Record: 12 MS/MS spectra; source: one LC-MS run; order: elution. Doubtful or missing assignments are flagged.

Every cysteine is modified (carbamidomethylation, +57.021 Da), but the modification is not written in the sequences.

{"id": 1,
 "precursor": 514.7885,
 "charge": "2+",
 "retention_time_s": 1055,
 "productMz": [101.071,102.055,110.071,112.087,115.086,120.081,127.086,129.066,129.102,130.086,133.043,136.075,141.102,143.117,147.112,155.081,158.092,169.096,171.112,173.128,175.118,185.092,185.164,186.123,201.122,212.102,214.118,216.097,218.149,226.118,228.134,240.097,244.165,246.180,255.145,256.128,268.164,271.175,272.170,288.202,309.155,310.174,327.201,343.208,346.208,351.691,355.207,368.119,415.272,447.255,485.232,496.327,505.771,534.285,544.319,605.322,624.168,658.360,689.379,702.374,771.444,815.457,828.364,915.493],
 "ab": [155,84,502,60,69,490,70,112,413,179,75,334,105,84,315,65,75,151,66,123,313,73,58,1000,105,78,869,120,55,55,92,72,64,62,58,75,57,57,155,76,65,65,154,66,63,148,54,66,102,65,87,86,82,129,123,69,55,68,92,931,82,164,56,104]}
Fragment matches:
147.112 → y1 +K
218.149 → y2 +A
346.208 → y4 +GA
447.255 → y5 +T
534.285 → y6 +S
605.322 → y7 +A
702.374 → y8 +P
351.691 → y8^2
815.457 → y9 +I
214.118 → b2 +NV
327.201 → b3 +I
129.102 → y1-H2O
130.086 → y1-NH3
201.122 → y2-NH3
271.175 → y3-H2O
310.174 → b3-NH3
186.123 → a2
101.071 → int GA-CO
129.066 → int GA
141.102 → int PA-CO
169.096 → int PA
256.128 → int PAS
485.232 → int PASTGA
Putative IDs:
#1 NVIPASTGAAK [99%]
Molecular formula: C44H77N13O15
Calculated monoisotopic mass: 1027.5662 Da
Intensity explained: 55%
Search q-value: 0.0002
Stretches of unproven order: N1-V2, G8-A9

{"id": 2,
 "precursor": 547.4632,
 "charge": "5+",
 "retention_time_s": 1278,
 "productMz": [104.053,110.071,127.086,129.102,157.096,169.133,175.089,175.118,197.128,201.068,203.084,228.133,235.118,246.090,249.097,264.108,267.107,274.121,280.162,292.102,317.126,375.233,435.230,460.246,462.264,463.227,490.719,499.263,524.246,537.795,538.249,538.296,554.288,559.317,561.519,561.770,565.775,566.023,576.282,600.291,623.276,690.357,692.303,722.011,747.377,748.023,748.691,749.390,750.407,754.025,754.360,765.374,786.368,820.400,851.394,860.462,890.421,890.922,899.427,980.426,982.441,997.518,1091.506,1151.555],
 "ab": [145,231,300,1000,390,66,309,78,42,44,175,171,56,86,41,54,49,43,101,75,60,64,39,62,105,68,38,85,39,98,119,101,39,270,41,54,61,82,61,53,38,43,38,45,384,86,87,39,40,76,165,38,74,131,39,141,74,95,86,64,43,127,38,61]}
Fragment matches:
175.118 → y1 +R
375.233 → y3 +TV
462.264 → y4 +S
559.317 → y5 +P
280.162 → y5^2
690.357 → y6 +M
747.377 → y7 +G
860.462 → y8 +I
997.518 → y9 +H
499.263 → y9^2
899.427 → y17^2
754.025 → y21^3
157.096 → b2 +GV
228.133 → b3 +A
554.288 → y10-H2O^2
765.374 → y15-H2O^2
890.421 → y17-H2O^2
890.922 → y17-NH3^2
129.102 → a2
169.133 → int PV-CO
175.089 → int AM-CO
197.128 → int PV
203.084 → int AM
246.090 → int MN
249.097 → int EH-H2O
267.107 → int EH
317.126 → int AMN
463.227 → int PVEH
104.053 → imm. M
110.071 → imm. H
754.360 → y21^3+i
Putative IDs:
#1 GVAMNPVEHP[Oxidation]HGGGNHQHIGMPSTVR as its M+1 isotope [55%]
#2 GVAM[Oxidation]NPVEHPHGGGNHQHIGMPSTVR as its M+1 isotope [20%]
#3 GVAMNPVEHPHGGGNH[Oxidation]QHIGMPSTVR as its M+1 isotope [5%]
#4 GVAMNPVEHPH[Oxidation]GGGNHQHIGMPSTVR as its M+1 isotope [5%]
The peaks do not settle the modification site.

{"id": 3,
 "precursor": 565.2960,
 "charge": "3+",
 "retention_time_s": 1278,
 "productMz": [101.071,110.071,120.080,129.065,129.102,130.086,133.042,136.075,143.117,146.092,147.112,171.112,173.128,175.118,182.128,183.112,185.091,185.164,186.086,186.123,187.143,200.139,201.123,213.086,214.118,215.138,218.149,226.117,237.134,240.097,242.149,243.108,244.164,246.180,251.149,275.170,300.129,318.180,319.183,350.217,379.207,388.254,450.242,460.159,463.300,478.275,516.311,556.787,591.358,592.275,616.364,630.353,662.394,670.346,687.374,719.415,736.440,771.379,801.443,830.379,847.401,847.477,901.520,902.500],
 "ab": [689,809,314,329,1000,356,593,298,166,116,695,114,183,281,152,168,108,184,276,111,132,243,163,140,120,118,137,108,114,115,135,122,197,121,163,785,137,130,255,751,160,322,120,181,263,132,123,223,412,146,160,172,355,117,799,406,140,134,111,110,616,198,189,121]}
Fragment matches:
147.112 → y1 +K
218.149 → y2 +A
275.170 → y3 +G
388.254 → y4 +I
516.311 → y5 +Q
630.353 → y6 +N
687.374 → y7 +G
847.401 → y8 +C
350.217 → b3 +IVH
463.300 → b4 +L
591.358 → b5 +Q
662.394 → b6 +A
719.415 → b7 +G
847.477 → b8 +Q
129.102 → y1-H2O
130.086 → y1-NH3
200.139 → y2-H2O
201.123 → y2-NH3
670.346 → y7-NH3
830.379 → y8-NH3
185.164 → a2
129.065 → int AG
143.117 → int IG-CO
171.112 → int IG
186.086 → int GQ
237.134 → int VH
242.149 → int LQ
243.108 → int NQ
251.149 → int HL
300.129 → int GNQ
379.207 → int HLQ
450.242 → int HLQA
460.159 → int QCGN
478.275 → int VHLQ
101.071 → imm. Q
110.071 → imm. H
133.042 → imm. C(cam)
Putative IDs:
#1 IVHLQAGQCGNQIGAK [99%]
Molecular formula: C71H120N24O22S
Calculated monoisotopic mass: 1692.8730 Da
Intensity explained: 74%
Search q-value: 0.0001
Stretches of unproven order: I1-H3

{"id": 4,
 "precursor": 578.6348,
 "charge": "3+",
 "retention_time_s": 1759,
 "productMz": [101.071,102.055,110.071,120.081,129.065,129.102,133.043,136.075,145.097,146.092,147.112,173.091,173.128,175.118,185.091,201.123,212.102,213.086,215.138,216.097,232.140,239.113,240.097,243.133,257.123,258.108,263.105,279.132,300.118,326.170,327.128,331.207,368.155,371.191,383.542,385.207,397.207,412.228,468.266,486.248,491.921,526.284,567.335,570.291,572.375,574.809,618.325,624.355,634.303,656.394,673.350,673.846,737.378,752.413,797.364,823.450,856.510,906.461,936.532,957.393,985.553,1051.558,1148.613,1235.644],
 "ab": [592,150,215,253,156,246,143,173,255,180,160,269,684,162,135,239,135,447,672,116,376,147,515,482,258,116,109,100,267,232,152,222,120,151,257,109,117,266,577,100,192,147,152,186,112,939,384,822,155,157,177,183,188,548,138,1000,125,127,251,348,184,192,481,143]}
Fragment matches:
175.118 → y1 +R
232.140 → y2 +G
331.207 → y3 +V
468.266 → y4 +H
567.335 → y5 +V
624.355 → y6 +G
752.413 → y7 +Q
823.450 → y8 +A
412.228 → y8^2
936.532 → y9 +I
1051.558 → y10 +D
526.284 → y10^2
1148.613 → y11 +P
574.809 → y11^2
1235.644 → y12 +S
618.325 → y12^2
243.133 → b2 +IE
371.191 → b3 +Q
673.350 → y13-H2O^2
673.846 → y13-NH3^2
737.378 → y14-H2O^2
215.138 → a2
185.091 → int SP
213.086 → int PD
216.097 → int QS
240.097 → int EQ-H2O
257.123 → int QQ
258.108 → int EQ
300.118 → int SPD
326.170 → int PDI
397.207 → int PDIA
101.071 → imm. Q
102.055 → imm. E
110.071 → imm. H
Putative IDs:
#1 IEQQSPDIAQGVHVGR [99%]
Molecular formula: C73H120N24O25
Calculated monoisotopic mass: 1732.8856 Da
Intensity explained: 67%
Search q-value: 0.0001
Stretches of unproven order: I1-E2

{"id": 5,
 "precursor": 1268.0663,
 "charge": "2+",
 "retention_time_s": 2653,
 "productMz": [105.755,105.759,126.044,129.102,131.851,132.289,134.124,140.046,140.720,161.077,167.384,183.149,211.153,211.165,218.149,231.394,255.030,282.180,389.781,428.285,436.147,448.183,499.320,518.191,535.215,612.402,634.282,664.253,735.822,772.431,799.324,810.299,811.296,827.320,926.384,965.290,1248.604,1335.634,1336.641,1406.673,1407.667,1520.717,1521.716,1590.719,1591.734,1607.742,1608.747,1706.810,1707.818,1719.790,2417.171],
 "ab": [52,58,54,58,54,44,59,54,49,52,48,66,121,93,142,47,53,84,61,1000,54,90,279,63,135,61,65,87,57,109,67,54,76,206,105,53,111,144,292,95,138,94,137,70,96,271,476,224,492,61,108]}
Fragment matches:
218.149 → y2 +AK
428.285 → y4 +PI
499.320 → y5 +A
612.402 → y6 +L
772.431 → y7 +C
1248.604 → y11
1335.634 → y12 +S
1406.673 → y13 +A
1520.717 → y14 +N
1607.742 → y15 +S
1706.810 → y16 +V
827.320 → b7
926.384 → b8 +V
129.102 → y1-H2O
1590.719 → y15-NH3
664.253 → b6-CH4SO
810.299 → b7-NH3
799.324 → a7
282.180 → int LAP
436.147 → int SSM[Oxidation]N
448.183 → int SM[Oxidation]NV
811.296 → b7-NH3+i
1336.641 → y12+i
1407.667 → y13+i
1521.716 → y14+i
1591.734 → y15-NH3+i
1608.747 → y15+i
1707.818 → y16+i
Putative IDs:
#1 YESSM[Oxidation]NVVSNASCTTNCLAPIAK as its M+2 isotope [95%]
Molecular formula: C103H169N29O39S3
Calculated monoisotopic mass: 2532.1295 Da
Intensity explained: 77%
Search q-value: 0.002
Stretches of unproven order: Y1-V7, C13-N16, P20-I21, A22-K23

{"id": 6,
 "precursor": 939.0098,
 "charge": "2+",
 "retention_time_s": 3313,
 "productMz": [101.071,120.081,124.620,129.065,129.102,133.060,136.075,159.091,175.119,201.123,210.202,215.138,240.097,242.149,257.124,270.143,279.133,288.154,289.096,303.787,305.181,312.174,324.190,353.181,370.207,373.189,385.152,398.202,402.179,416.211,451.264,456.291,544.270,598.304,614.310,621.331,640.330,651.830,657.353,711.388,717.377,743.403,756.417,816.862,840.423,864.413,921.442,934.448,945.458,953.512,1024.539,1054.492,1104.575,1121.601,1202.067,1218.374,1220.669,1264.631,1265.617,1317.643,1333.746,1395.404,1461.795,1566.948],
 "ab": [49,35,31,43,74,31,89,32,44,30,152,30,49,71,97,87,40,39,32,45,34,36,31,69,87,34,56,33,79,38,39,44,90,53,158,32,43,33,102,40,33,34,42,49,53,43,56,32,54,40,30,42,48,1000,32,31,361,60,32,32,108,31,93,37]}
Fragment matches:
175.119 → y1 +R
312.174 → y2 +H
598.304 → y5 +ANT
711.388 → y6 +L
840.423 → y7 +E
953.512 → y8 +L
1024.539 → y9 +A
1121.601 → y10 +P
1220.669 → y11 +V
1333.746 → y12 +I
1461.795 → y13 +Q
288.154 → b3 +SSI
416.211 → b4 +Q
544.270 → b5 +Q
657.353 → b6 +I
756.417 → b7 +V
1104.575 → y10-NH3
270.143 → b3-H2O
398.202 → b4-H2O
640.330 → b6-NH3
201.123 → int SI
242.149 → int IQ
257.124 → int QQ
370.207 → int IQQ
101.071 → imm. Q
Putative IDs:
#1 SSIQQIVPALELANTHR [99%]
Molecular formula: C81H137N25O26
Calculated monoisotopic mass: 1876.0167 Da
Intensity explained: 59%
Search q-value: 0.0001
Stretches of unproven order: S1-I3, A13-T15

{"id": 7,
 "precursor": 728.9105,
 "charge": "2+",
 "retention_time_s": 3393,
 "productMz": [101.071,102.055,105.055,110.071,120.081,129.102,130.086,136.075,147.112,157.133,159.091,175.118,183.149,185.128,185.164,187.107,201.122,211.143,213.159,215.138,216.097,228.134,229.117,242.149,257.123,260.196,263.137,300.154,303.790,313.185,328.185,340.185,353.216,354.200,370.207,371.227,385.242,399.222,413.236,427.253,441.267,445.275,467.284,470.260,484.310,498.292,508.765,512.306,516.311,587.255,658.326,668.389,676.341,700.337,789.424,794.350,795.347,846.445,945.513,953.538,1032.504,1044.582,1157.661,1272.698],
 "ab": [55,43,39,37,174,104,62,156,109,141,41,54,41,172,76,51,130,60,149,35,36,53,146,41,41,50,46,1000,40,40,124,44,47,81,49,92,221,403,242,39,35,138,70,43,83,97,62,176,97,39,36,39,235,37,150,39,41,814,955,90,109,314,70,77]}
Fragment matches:
147.112 → y1 +K
260.196 → y2 +I
445.275 → y4 +GQ
516.311 → y5 +A
676.341 → y6 +C
789.424 → y7 +L
846.445 → y8 +G
945.513 → y9 +V
1044.582 → y10 +V
1157.661 → y11 +L
1272.698 → y12 +D
185.128 → b2 +IA
300.154 → b3 +D
413.236 → b4 +L
512.306 → b5 +V
668.389 → b7 +VG
129.102 → y1-H2O
130.086 → y1-NH3
371.227 → y3-NH3
157.133 → a2
385.242 → a4
484.310 → a5
185.164 → int LV-CO
201.122 → int DL-CO
213.159 → int LV
229.117 → int DL
242.149 → int QI
257.123 → int AGQ
328.185 → int DLV
370.207 → int AGQI
399.222 → int ADLV
427.253 → int DLVV
101.071 → imm. Q
Putative IDs:
#1 IADLVVGLCAGQIK [99%]
Molecular formula: C64H113N17O19S
Calculated monoisotopic mass: 1455.8119 Da
Intensity explained: 78%
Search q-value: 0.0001
Stretches of unproven order: I1-A2, G11-Q12

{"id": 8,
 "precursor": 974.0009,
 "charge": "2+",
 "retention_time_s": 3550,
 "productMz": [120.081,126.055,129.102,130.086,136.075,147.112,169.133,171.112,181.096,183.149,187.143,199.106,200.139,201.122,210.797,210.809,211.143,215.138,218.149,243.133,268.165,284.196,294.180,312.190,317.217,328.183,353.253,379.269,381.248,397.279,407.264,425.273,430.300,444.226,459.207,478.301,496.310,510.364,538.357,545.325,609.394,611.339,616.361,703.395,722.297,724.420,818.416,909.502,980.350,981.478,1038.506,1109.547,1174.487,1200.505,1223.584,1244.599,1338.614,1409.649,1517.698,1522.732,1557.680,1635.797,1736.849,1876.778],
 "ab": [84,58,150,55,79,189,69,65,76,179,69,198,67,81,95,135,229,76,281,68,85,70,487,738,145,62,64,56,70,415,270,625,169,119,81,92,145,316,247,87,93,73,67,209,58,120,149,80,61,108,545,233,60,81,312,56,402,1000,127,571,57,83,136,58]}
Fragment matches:
147.112 → y1 +K
218.149 → y2 +A
317.217 → y3 +V
430.300 → y4 +L
545.325 → y5 +D
616.361 → y6 +A
703.395 → y7 +S
818.416 → y8 +D
981.478 → y9 +Y
1038.506 → y10 +G
1109.547 → y11 +A
1223.584 → y12 +N
1338.614 → y13 +D
1409.649 → y14 +A
1522.732 → y15 +I
1736.849 → y17 +TI
211.143 → b2 +LP
312.190 → b3 +T
425.273 → b4 +I
538.357 → b5 +I
609.394 → b6 +A
724.420 → b7 +D
909.502 → b9 +NA
1244.599 → b12 +GYD
1517.698 → b15 +SAD
129.102 → y1-H2O
130.086 → y1-NH3
200.139 → y2-H2O
201.122 → y2-NH3
294.180 → b3-H2O
407.264 → b4-H2O
183.149 → a2
284.196 → a3
397.279 → a4
510.364 → a5
171.112 → int VA
181.096 → int PT-H2O
187.143 → int TI-CO
199.106 → int PT
215.138 → int TI
328.183 → int DLV
496.310 → int PTIIA
611.339 → int PTIIAD
136.075 → imm. Y
Putative IDs:
#1 LPTIIADNAGYDSADLVAK [99%]
Molecular formula: C86H139N21O30
Calculated monoisotopic mass: 1945.9997 Da
Intensity explained: 87%
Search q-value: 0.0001
Stretches of unproven order: L1-P2

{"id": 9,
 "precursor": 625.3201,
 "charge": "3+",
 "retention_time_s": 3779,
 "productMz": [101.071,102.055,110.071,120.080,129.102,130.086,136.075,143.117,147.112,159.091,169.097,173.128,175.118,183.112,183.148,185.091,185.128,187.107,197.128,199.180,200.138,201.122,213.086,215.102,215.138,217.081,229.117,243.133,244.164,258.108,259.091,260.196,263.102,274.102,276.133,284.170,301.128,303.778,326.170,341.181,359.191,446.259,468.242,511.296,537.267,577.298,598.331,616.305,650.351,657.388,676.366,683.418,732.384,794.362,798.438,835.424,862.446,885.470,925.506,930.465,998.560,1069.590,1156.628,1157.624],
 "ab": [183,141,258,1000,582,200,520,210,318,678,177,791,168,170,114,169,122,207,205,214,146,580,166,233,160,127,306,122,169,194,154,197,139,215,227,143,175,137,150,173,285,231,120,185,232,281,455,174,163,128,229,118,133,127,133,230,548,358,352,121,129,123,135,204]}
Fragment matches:
147.112 → y1 +K
284.170 → y2 +H
598.331 → y6
798.438 → y8 +SL
885.470 → y9 +S
998.560 → y10 +L
1069.590 → y11 +A
1156.628 → y12 +S
215.102 → b2 +VD
129.102 → y1-H2O
130.086 → y1-NH3
187.107 → a2
110.071 → imm. H
1157.624 → y12+i
Putative IDs:
#1 VDLDCLSALSSLGASVHK as its M+2 isotope [99%]
Molecular formula: C79H134N22O28S
Calculated monoisotopic mass: 1870.9459 Da
Intensity explained: 22%
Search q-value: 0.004
Stretches of unproven order: V1-D2, L3-L6, S11-L12, G13-V16

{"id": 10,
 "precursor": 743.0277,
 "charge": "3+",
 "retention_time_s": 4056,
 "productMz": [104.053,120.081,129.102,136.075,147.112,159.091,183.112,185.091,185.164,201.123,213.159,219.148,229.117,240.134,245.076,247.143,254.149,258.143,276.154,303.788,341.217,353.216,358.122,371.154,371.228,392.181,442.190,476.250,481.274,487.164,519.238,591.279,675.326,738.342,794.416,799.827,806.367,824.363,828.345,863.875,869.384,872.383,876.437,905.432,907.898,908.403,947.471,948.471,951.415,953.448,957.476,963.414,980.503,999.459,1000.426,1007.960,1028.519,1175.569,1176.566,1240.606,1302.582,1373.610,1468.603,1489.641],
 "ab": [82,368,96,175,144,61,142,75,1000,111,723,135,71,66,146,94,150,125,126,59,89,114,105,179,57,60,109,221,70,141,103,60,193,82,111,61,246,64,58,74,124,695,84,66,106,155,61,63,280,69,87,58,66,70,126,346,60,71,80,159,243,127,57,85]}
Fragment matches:
147.112 → y1 +K
276.154 → y2 +E
519.238 → y4 +NE
675.326 → y6 +GV
806.367 → y7 +M
905.432 → y8 +V
872.383 → y16^2
907.898 → y17^2 +A
951.415 → y18^2 +S
1007.960 → y19^2 +I
213.159 → b2 +VI
876.437 → b9
947.471 → b10 +A
1175.569 → b12 +PM
129.102 → y1-H2O
258.143 → y2-H2O
863.875 → y16-NH3^2
185.164 → a2
183.112 → int IS-H2O
185.091 → int PS
201.123 → int IS
219.148 → int FV-CO
247.143 → int FV
104.053 → imm. M
120.081 → imm. F
908.403 → y17^2+i
948.471 → b10+i
1176.566 → b12+i
Putative IDs:
#1 VIISAPSADAPMFVMGVNEEK plus a sodium ion in place of a proton (+21.982 Da), site not determined [90%]

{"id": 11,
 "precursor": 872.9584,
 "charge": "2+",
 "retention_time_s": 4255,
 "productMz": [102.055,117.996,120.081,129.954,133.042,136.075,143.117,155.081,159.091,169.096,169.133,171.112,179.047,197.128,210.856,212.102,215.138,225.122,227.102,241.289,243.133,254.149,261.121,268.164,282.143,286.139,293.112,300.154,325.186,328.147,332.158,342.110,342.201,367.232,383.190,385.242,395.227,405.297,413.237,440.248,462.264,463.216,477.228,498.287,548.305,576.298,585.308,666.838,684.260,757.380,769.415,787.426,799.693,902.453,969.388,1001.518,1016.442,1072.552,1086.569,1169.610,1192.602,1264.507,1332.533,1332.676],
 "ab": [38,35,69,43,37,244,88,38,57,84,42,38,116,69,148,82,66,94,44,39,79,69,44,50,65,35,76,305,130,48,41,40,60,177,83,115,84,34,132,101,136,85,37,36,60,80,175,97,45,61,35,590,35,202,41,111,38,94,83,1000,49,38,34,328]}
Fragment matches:
462.264 → y4
787.426 → y7 +PLD
902.453 → y8 +D
1001.518 → y9 +V
1072.552 → y10 +A
1169.610 → y11 +P
585.308 → y11^2
1332.676 → y12 +Y
666.838 → y12^2
243.133 → b2 +EL
300.154 → b3 +G
413.237 → b4 +I
576.298 → b5 +Y
769.415 → y7-H2O
225.122 → b2-H2O
282.143 → b3-H2O
395.227 → b4-H2O
102.055 → a1
215.138 → a2
385.242 → a4
548.305 → a5
143.117 → int LG-CO
169.096 → int PA
171.112 → int LG
261.121 → int YP
268.164 → int PAV
286.139 → int AVD
332.158 → int YPA
383.190 → int PAVD
136.075 → imm. Y
Putative IDs:
#1 ELGIYPAVDPLDSISR [99%]
Molecular formula: C78H125N19O26
Calculated monoisotopic mass: 1743.9043 Da
Intensity explained: 68%
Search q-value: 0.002
Stretches of unproven order: E1-L2, P10-D12, S13-R16

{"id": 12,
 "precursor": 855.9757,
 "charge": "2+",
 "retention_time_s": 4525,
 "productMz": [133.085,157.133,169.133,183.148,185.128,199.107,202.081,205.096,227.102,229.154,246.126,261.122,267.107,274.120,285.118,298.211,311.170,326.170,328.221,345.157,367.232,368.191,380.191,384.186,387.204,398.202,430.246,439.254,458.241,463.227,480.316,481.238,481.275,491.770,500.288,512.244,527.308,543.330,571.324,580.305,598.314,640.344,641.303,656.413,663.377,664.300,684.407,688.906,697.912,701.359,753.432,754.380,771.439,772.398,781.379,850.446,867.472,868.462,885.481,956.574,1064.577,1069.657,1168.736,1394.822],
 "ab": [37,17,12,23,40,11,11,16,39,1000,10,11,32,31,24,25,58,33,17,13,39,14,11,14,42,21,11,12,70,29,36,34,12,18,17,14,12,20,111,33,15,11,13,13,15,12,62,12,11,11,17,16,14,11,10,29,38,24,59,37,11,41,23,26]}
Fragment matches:
229.154 → y2 +PI
328.221 → y3 +V
185.128 → b2 +AI
298.211 → b3 +I
458.241 → b4 +C
571.324 → b5 +I
684.407 → b6 +I
771.439 → b7 +S
885.481 → b8 +N
753.432 → b7-H2O
867.472 → b8-H2O
868.462 → b8-NH3
1064.577 → b10-NH3
157.133 → a2
430.246 → a4
543.330 → a5
656.413 → a6
202.081 → int SN
246.126 → int IC-CO
274.120 → int IC
311.170 → int NPV
387.204 → int IIC
398.202 → int SNPV
500.288 → int IICI
598.314 → int PVNSTV
Putative IDs:
#1 AIICIISNPVNSTVPI [99%]
Molecular formula: C76H131N19O23S
Calculated monoisotopic mass: 1709.9386 Da
Intensity explained: 68%
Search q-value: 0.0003
Stretches of unproven order: A1-I2, P9-T13, P15-I16

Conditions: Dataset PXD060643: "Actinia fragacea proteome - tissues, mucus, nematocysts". The sample material stems from Actinia fragacea. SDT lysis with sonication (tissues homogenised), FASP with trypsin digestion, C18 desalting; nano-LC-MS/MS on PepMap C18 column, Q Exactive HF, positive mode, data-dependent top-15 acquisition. Sample conditions: extract: SDT buffer protein extract, trypsin digest. The enzyme used for digestion was trypsin. Fragmentation by HCD; spectra measured on Q Exactive HF.